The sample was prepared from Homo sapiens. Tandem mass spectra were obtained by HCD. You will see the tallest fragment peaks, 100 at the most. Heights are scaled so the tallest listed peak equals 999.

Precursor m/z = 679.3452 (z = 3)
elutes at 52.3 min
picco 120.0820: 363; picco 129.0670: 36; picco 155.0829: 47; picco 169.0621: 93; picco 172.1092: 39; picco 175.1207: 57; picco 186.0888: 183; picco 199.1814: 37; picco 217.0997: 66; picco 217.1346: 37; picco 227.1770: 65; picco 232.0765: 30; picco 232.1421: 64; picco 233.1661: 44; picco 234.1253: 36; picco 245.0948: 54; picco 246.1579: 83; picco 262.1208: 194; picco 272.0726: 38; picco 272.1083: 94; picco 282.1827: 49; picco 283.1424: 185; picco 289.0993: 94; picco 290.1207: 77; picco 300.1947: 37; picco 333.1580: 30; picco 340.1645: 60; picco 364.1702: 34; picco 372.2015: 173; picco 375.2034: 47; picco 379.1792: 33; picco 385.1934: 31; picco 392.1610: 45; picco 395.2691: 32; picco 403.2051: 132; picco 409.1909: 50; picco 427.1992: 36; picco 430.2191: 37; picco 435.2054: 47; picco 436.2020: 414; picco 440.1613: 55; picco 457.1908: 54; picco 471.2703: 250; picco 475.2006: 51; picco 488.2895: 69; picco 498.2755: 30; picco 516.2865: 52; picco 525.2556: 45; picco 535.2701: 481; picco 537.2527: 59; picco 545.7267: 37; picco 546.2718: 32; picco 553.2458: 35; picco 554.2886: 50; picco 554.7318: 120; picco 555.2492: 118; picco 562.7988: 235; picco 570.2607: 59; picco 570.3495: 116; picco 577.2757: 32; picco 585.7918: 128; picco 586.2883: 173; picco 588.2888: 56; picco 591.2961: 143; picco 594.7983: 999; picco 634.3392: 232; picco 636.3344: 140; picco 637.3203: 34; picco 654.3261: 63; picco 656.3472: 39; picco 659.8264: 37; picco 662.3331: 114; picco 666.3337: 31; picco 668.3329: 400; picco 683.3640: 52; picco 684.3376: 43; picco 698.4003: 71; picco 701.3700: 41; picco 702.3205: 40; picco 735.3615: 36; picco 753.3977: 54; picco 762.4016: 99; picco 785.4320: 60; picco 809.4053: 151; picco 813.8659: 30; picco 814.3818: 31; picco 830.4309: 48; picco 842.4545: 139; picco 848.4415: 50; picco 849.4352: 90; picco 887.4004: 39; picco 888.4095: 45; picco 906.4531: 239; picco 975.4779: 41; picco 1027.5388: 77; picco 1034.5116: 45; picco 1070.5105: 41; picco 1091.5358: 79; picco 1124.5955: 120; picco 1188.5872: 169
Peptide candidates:
  QC(cam)SVLLFPGQGSQVVGM(ox)GR, probability 99%
Modifications: carbamidomethylation on C2 and oxidation on M17
Calculated monoisotopic mass: 2034.9979 Da
Mass error: +7.8 ppm
Cleavages seen: 16 of 18
Interpreted peaks: 120.0820 [immonium F], 155.0829 [int. PG], 175.1207 [y1], 186.0888 [int. GQ], 199.1814 [int. LL-CO], 227.1770 [int. LL], 232.1421 [y2], 272.0726 [b2-NH3], 282.1827 [int. SVL-H2O], 283.1424 [int. PGQ], 289.0993 [b2], 300.1947 [int. SVL], 340.1645 [int. PGQG], 372.2015 [y4-CH4SO], 379.1792 [y3], 403.2051 [int. VVGM(ox)], 427.1992 [int. PGQGS], 436.2020 [y4], 457.1908 [b4-H2O], 471.2703 [y5-CH4SO], 475.2006 [b4], 535.2701 [y5], 546.2718 [y11 2+], 562.7988 [y12-CH4SO 2+], 585.7918 [y12-H2O 2+], 586.2883 [y12-NH3 2+], 588.2888 [b5], 594.7983 [y12 2+], 634.3392 [y6], 636.3344 [y13-CH4SO 2+], 659.8264 [y13-NH3 2+], 668.3329 [y13 2+], 683.3640 [b6-H2O], 684.3376 [b6-NH3], 698.4003 [y7-CH4SO], 701.3700 [b6], 762.4016 [y7], 785.4320 [y8-CH4SO], 830.4309 [b7-H2O], 842.4545 [y9-CH4SO], 848.4415 [b7], 849.4352 [y8], 906.4531 [y9], 1027.5388 [y11-CH4SO], 1034.5116 [y10], 1091.5358 [y11], 1124.5955 [y12-CH4SO], 1188.5872 [y12]